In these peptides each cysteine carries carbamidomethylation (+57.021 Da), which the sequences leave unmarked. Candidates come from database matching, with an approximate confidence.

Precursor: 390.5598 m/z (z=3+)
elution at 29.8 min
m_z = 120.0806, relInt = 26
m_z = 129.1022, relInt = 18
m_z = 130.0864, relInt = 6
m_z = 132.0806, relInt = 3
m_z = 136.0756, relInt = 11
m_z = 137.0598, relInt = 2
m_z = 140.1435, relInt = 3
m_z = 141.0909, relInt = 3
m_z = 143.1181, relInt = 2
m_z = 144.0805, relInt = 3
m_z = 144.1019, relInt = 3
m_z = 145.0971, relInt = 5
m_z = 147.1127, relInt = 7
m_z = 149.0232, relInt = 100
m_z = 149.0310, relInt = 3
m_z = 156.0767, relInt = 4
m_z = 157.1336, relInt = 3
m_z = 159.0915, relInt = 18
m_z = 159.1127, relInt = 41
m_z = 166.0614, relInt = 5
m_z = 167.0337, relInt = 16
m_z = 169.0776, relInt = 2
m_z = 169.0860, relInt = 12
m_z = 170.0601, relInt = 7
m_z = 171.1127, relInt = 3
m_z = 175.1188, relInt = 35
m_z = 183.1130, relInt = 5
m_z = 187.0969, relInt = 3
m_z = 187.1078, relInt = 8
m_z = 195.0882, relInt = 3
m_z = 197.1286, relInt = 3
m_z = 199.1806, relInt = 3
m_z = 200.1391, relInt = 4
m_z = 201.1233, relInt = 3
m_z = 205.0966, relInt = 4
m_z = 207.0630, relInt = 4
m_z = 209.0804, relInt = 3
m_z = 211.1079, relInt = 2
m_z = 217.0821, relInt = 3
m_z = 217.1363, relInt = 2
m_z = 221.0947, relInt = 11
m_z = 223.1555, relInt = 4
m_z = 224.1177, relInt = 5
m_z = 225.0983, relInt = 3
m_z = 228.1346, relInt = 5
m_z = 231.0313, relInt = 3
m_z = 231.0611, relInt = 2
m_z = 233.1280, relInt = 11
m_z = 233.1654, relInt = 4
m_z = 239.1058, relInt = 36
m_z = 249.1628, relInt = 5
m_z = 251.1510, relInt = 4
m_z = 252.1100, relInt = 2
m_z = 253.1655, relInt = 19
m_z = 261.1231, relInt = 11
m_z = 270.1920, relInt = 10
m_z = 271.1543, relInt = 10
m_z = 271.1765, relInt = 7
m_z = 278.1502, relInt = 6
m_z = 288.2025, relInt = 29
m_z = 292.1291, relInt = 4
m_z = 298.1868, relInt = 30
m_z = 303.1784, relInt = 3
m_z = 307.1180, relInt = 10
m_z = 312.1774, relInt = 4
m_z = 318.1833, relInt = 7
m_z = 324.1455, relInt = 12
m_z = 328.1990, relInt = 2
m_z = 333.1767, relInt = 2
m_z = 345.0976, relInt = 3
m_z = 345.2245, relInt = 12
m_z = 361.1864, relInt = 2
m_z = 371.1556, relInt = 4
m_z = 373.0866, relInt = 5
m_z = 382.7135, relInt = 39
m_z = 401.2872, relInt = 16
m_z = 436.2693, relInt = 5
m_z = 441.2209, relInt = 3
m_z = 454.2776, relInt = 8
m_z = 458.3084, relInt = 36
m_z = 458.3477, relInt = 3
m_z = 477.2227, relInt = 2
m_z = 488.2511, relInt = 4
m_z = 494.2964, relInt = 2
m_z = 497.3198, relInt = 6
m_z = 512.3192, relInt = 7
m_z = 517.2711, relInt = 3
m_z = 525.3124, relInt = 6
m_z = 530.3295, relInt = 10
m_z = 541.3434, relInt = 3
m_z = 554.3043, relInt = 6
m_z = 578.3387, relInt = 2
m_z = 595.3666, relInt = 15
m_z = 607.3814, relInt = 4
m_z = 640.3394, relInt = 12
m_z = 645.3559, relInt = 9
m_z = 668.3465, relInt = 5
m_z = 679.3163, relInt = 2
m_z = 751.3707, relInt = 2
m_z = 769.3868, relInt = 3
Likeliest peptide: LRPSADELLR
Confidence in the match: 0.99
Modifications: none
Calculated mass: 1168.6564 Da
Matched intensity: 21%
Bond coverage: 7 of 9
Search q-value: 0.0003
Observed mass: 1168.658 Da
Interpreted peaks: 175.1188 (y1), 288.2025 (y2), 253.1655 (b2-NH3), 401.2872 (y3), 640.3394 (b6), 270.1920 (b2), 530.3295 (y4), 645.3559 (y5), 454.2776 (b4), 512.3192 (y4-H2O), 271.1765 (y2-NH3), 497.3198 (a5), 525.3124 (b5), 436.2693 (b4-H2O), 769.3868 (b7), 751.3707 (b7-H2O)

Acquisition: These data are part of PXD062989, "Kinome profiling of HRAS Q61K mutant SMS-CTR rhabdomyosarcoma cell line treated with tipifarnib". In terms of species, the sample is from Homo sapiens. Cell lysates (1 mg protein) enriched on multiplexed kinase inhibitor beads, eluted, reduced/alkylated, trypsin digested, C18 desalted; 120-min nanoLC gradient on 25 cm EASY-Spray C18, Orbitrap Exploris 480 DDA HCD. Experimental condition: strain: SMS-CTR; material: rhabdomyosarcoma cell line; genotype: HRAS Q61K mutant; extract: multiplexed kinase inhibitor bead enrichment. Proteins were cut into peptides with trypsin. Fragmentation was done with HCD.